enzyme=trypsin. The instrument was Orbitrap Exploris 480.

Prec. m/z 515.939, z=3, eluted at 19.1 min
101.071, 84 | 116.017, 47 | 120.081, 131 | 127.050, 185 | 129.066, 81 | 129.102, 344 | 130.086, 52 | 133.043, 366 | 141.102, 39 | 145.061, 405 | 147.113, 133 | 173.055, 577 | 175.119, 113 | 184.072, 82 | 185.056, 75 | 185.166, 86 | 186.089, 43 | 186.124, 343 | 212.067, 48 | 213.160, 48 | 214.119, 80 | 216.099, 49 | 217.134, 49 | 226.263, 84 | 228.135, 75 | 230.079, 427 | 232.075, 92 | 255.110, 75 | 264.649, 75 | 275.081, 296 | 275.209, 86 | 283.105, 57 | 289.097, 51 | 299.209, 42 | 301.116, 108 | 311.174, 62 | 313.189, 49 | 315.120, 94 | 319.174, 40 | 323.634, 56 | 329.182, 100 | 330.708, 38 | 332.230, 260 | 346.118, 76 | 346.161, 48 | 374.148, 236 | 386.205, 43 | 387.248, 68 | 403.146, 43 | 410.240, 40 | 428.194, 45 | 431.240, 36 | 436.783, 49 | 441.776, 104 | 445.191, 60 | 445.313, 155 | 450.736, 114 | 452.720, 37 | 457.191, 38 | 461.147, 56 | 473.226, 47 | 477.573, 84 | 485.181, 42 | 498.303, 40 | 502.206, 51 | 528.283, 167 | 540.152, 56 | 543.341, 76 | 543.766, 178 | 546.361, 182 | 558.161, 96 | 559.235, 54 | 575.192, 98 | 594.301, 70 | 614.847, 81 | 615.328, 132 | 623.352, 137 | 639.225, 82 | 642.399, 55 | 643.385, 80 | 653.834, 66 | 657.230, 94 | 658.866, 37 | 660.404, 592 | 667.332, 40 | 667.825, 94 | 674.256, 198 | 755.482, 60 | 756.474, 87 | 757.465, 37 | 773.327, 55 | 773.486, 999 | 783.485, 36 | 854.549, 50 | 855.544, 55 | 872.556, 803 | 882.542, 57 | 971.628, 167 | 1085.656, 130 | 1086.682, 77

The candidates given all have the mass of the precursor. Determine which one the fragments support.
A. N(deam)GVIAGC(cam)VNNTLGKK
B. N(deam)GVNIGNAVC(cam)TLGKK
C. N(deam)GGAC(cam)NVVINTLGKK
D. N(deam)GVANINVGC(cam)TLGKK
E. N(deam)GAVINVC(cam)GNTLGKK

Option C. b and y ions matched in the spectrum: 8 for A, 6 for B, 23 for C, 6 for D and 8 for E.

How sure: 0.98
Labelled peaks: 101.071 (int GA-28); 129.066 (int GA); 129.102 (y(1)-18); 130.086 (y(1)-17); 133.043 (C(cam) immonium); 145.061 (a(2)); 147.113 (y(1)); 173.055 (b(2)); 185.166 (int VI-28); 186.089 (int GGA); 186.124 (int GK); 212.067 (b(3)-18); 213.160 (int VI); 214.119 (int NV); 216.099 (int NT); 228.135 (int IN); 230.079 (b(3)); 232.075 (int AC(cam)); 275.081 (int C(cam)N); 275.209 (y(2)); 283.105 (b(4)-18); 289.097 (int GAC(cam)); 299.209 (int LGK); 301.116 (b(4)); 311.174 (int INT-18); 313.189 (int NVV); 329.182 (int INT); 330.708 (y(6)^2); 332.230 (y(3)); 346.118 (int AC(cam)N); 374.148 (int C(cam)NV); 386.205 (int NTLG); 387.248 (y(7)^2); 436.783 (y(8)^2); 445.313 (y(4)); 461.147 (b(5)); 543.341 (y(10)^2); 546.361 (y(5)); 558.161 (b(6)-17); 575.192 (b(6)); 614.847 (y(11)-17^2); 623.352 (y(11)^2); 642.399 (y(6)-18); 643.385 (y(6)-17); 657.230 (b(7)-17); 658.866 (y(12)^2); 660.404 (y(6)); 674.256 (b(7)); 755.482 (y(7)-18); 756.474 (y(7)-17); 773.327 (b(8)); 773.486 (y(7)); 854.549 (y(8)-18); 855.544 (y(8)-17); 872.556 (y(8)); 971.628 (y(9)); 1085.656 (y(10))